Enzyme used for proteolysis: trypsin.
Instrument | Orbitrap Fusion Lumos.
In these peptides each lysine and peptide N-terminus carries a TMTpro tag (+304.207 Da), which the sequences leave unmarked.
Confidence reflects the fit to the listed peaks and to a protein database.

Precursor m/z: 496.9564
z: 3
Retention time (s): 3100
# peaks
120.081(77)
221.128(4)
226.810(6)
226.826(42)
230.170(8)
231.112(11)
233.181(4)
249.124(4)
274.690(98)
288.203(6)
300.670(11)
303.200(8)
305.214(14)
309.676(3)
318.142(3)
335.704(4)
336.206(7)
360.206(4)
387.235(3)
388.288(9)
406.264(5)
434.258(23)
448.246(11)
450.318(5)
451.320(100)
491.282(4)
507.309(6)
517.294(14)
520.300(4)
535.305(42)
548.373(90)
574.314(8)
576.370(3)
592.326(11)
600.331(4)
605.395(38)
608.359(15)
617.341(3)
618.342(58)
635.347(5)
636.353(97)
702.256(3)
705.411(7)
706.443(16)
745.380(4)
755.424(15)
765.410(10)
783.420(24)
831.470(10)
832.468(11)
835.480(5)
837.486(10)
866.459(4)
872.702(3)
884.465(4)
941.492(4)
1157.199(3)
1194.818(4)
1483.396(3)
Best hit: ETTFTGPK (prob. 99%)
Monoisotopic mass: 1487.8481 Da
Mass error: -0.5 ppm
Cleavages seen: 7 of 7
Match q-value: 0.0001
Observed mass: 1487.847 Da
Labelled peaks: 451.320 (y1), 548.373 (y2), 274.690 (y2^2), 605.395 (y3), 303.200 (y3^2), 706.443 (y4), 434.258 (b1), 535.305 (b2), 636.353 (b3), 783.420 (b4), 884.465 (b5), 941.492 (b6), 517.294 (b2-H2O), 618.342 (b3-H2O), 765.410 (b4-H2O), 866.459 (b5-H2O), 406.264 (a1), 507.309 (a2), 608.359 (a3), 755.424 (a4), 491.282 (precursor-NH3^3), 221.128 (TF-CO internal), 231.112 (TF-H2O internal), 249.124 (TF internal), 120.081 (immonium F), 305.214 (whole tag)